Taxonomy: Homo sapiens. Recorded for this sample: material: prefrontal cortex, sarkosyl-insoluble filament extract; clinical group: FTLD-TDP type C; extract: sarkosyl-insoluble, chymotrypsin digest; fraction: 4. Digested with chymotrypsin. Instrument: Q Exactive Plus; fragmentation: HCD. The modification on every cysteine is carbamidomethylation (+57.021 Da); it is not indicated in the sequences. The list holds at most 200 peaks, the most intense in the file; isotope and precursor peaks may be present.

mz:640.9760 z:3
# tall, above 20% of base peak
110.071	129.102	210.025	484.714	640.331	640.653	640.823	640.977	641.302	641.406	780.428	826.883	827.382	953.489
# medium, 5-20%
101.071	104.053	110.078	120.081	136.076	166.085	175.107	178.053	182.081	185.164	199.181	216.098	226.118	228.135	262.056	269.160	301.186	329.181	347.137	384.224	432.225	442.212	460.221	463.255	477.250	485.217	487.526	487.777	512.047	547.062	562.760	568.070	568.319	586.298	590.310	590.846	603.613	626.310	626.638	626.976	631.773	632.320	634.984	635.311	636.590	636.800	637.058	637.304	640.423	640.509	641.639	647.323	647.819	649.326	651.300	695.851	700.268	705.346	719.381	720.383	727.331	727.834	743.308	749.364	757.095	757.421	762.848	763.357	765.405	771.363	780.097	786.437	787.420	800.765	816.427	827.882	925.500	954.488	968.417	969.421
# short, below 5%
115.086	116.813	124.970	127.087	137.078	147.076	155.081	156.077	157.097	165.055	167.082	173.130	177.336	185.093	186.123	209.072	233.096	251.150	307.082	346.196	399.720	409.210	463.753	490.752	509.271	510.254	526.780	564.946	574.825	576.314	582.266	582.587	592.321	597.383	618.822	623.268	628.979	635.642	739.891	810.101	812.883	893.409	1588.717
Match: TTGGRVFPHPQDCAQHL
Estimated probability: 0.99
Other contenders: none close
Modifications: only the fixed ones
Elemental formula: C82H125N27O25S
Calculated monoisotopic mass: 1919.9061 Da
Intensity explained: 28%
Backbone bonds with an ion: 8 of 16
Observed mass: 1919.906 Da
Order taken from the database: T1-F7, P10-Q11, H16-L17
Identified fragments: 269.160: y(2), 743.308: y(6), 968.417: y(8), 484.714: y(8)²⁺, 719.381: b(7), 816.427: b(8), 953.489: b(9), 477.250: b(9)²⁺, 647.323: b(12)²⁺, 727.331: b(13)²⁺, 762.848: b(14)²⁺, 826.883: b(15)²⁺, 251.150: y(2)-H2O, 226.118: y(4)-NH3²⁺, 185.093: b(2)-H2O, 399.720: b(8)-H2O²⁺, 175.107: a(2), 925.500: a(9), 216.098: internal TGG, 700.268: internal PQDCAQ, 101.071: immonium Q, 110.071: immonium H, 120.081: immonium F, 485.217: y(8)²⁺+i, 647.819: b(12)²⁺+i, 720.383: b(7)+i, 727.834: b(13)²⁺+i, 827.382: b(15)²⁺+i, 827.882: b(15)²⁺+2i, 954.488: b(9)+i, 969.421: y(8)+i